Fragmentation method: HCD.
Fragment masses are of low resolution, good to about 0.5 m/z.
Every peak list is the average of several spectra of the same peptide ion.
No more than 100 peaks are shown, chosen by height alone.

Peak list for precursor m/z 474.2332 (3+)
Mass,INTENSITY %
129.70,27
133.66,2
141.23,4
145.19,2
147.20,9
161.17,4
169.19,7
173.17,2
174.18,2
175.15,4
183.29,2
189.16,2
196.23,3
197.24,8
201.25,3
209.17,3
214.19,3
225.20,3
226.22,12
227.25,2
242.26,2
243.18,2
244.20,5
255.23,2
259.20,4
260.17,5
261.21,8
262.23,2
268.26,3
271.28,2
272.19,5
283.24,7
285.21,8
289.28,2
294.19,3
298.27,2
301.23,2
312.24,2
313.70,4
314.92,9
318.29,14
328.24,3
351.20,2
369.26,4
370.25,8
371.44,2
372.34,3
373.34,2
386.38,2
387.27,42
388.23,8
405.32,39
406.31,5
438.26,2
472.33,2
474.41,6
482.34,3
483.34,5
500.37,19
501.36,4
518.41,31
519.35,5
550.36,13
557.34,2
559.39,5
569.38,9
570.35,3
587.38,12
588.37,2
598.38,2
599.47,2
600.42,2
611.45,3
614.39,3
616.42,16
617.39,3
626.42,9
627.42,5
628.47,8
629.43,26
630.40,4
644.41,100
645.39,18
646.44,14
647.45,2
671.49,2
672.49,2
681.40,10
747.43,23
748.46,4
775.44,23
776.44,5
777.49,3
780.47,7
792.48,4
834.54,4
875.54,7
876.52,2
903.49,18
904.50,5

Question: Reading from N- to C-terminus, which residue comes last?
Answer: Lysine, written K.

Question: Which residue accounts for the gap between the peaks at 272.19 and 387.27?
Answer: The peaks are 115.08 apart, matching aspartate (D) with residue mass 115.03.

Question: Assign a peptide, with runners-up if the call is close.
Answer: RDDLSGMQLSGNK [0.99]

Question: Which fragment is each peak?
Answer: 147.20 -> y1, 261.21 -> y2, 272.19 -> b2, 301.23 -> y3-NH3, 314.92 -> y6-H2O²⁺, 318.29 -> y3, 369.26 -> b3-H2O, 370.25 -> b3-NH3, 371.44 -> b3-NH3 iso1, 387.27 -> b3, 405.32 -> y4, 406.31 -> y4 iso1, 482.34 -> b4-H2O, 483.34 -> b4-NH3, 518.41 -> y5, 519.35 -> y5 iso1, 569.38 -> b5-H2O, 587.38 -> b5, 588.37 -> b5 iso1, 626.42 -> b6-H2O, 628.47 -> y6-H2O, 644.41 -> b6, 645.39 -> b6 iso1, 775.44 -> b7, 776.44 -> b7 iso1, 834.54 -> y8, 903.49 -> b8

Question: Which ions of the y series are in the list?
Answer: y1, y2, y3, y4, y5 and y8.

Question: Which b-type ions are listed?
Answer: b2, b3, b5, b6, b7 and b8.